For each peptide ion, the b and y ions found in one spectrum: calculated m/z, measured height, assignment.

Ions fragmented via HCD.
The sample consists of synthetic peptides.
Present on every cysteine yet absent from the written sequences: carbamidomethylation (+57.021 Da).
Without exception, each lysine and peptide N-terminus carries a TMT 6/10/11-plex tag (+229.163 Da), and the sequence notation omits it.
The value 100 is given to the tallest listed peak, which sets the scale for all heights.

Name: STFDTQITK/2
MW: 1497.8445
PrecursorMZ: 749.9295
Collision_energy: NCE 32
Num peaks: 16
317.202 19 b1
376.276 44 y1
418.250 19 b2
477.323 48 y2
565.318 13 b3
590.407 22 y3
680.345 100 b4
718.466 16 y4
781.393 18 b5
819.514 78 y5
909.452 33 b6
934.541 21 y6
1022.536 27 b7
1081.609 21 y7
1123.583 15 b8
1182.657 18 y8

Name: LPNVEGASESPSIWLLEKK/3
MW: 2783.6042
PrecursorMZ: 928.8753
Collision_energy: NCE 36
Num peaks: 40
343.254 100 b1
367.270 14 y2++
376.276 34 y1
431.792 6 y3++
440.307 2 b2
488.334 13 y4++
544.876 11 y5++
554.350 13 b3
637.915 26 y6++
653.418 18 b4
694.458 7 y7++
733.534 27 y2
782.461 25 b5
786.500 38 y9++
830.016 18 y10++
839.482 12 b6
862.576 32 y3
894.537 7 y11++
910.520 26 b7
938.053 13 y12++
973.572 5 y13++
975.660 49 y4
997.552 10 b8
1002.083 26 y14++
1066.604 17 y15++
1088.744 37 y5
1116.138 11 y16++
1126.594 28 b9
1173.159 3 y17++
1205.175 6 b18++
1213.626 37 b10
1221.686 63 y18++
1274.824 42 y6
1387.908 5 y7
1397.711 11 b12
1474.940 6 y8
1510.795 8 b13
1571.993 19 y9
1659.025 7 y10
1696.874 2 b14

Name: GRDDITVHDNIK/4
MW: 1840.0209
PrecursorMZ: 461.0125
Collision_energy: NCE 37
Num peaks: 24
222.150 3 b2++
279.664 13 b3++
337.177 54 b4++
375.207 12 b8+++
376.276 100 y1
393.719 13 b5++
413.549 34 b9+++
428.248 9 y5++
444.243 65 b6++
451.563 10 b10+++
489.360 34 y2
493.777 81 b7++
558.320 3 b3
562.307 14 b8++
584.848 1 y8++
603.403 41 y3
619.820 13 b9++
642.361 1 y9++
676.841 7 b10++
718.430 21 y4
786.431 2 b5
855.489 2 y5
887.478 11 b6
986.547 9 b7

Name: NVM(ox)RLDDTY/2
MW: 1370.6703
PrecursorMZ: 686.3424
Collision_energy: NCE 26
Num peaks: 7
182.081 3 y1
283.129 3 y2
344.213 7 b1
443.282 7 b2
487.768 31 b6++
545.282 100 b7++
595.805 10 b8++

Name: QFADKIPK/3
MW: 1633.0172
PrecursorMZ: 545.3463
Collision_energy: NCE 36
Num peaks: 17
237.168 2 y2++
358.229 35 b1
376.276 12 y1
472.339 93 y4++
473.328 100 y2
505.297 11 b2
524.813 34 b5++
529.852 7 y5++
565.371 11 y6++
576.334 6 b3
581.355 31 b6++
586.413 8 y3
629.882 2 b7++
638.905 28 y7++
691.361 37 b4
1048.619 3 b5
1161.703 4 b6

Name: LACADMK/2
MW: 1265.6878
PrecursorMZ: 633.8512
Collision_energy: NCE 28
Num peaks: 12
343.254 46 b1
376.276 18 y1
414.291 26 b2
507.316 100 y2
574.322 10 b3
622.343 13 y3
645.359 8 b4
693.380 13 y4
760.386 69 b5
853.411 18 y5
891.427 5 b6
924.448 33 y6

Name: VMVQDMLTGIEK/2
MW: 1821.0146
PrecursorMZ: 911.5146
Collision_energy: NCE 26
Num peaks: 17
329.239 38 b1
376.276 100 y1
460.279 30 b2
505.318 29 y2
559.348 38 b3
675.424 23 y4
776.472 16 y5
802.433 69 b5
933.474 21 b6
1020.596 47 y7
1046.558 25 b7
1135.623 20 y8
1147.605 18 b8
1263.682 31 y9
1362.750 31 y10
1446.753 25 b11
1493.791 36 y11

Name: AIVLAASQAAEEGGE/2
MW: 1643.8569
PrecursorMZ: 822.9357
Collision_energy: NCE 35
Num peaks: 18
148.060 21 y1
205.082 22 y2
262.103 13 y3
301.207 17 b1
391.146 10 y4
414.291 39 b2
513.360 63 b3
520.189 3 y5
591.226 2 y6
626.444 85 b4
662.263 1 y7
697.481 100 b5
768.518 75 b6
855.550 25 b7
983.609 12 b8
1054.646 14 b9
1125.683 6 b10
1254.725 2 b11

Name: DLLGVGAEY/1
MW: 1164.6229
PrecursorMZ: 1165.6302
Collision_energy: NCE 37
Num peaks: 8
345.197 100 b1
458.281 77 b2
571.365 44 b3
628.387 74 b4
727.455 15 b5
784.477 17 b6
855.514 5 b7
984.556 3 b8

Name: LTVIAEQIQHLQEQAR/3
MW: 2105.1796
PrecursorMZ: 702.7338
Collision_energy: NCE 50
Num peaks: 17
175.119 23 y1
246.156 6 y2
343.254 37 b1
374.215 11 y3
444.302 80 b2
503.257 6 y4
543.370 100 b3
631.316 12 y5
656.454 60 b4
727.492 32 b5
744.400 14 y6
856.534 14 b6
881.459 6 y7
882.474 2 y15++
984.593 5 b7
1009.517 2 y8
1122.601 1 y9

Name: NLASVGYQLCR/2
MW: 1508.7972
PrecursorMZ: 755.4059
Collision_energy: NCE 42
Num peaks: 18
175.119 49 y1
335.150 13 y2
344.213 100 b1
448.234 12 y3
457.297 45 b2
528.334 42 b3
576.292 6 y4
615.366 50 b4
714.435 15 b5
739.356 4 y5
771.456 49 b6
796.377 14 y6
895.445 7 y7
934.520 12 b7
982.477 15 y8
1053.515 16 y9
1062.578 7 b8
1166.599 8 y10

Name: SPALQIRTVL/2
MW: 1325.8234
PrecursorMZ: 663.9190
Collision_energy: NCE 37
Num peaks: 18
132.102 3 y1
231.170 9 y2
301.205 3 y5++
317.202 100 b1
332.218 2 y3
457.295 4 y8++
485.292 31 b3
488.319 9 y4
498.314 39 b7++
548.837 15 b8++
598.376 55 b4
601.403 6 y5
726.435 58 b5
729.462 10 y6
839.519 11 b6
842.546 10 y7
913.583 8 y8
1010.636 96 y9

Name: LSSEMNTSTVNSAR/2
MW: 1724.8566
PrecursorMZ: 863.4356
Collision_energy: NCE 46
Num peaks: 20
175.119 100 y1
246.156 13 y2
333.188 12 y3
343.254 36 b1
430.286 26 b2
447.231 14 y4
517.318 26 b3
546.299 8 y5
646.361 69 b4
647.347 14 y6
734.379 7 y7
777.401 27 b5
835.427 3 y8
891.444 18 b6
949.470 3 y9
992.492 10 b7
1079.524 2 b8
1080.510 4 y10
1209.553 5 y11
1383.617 2 y13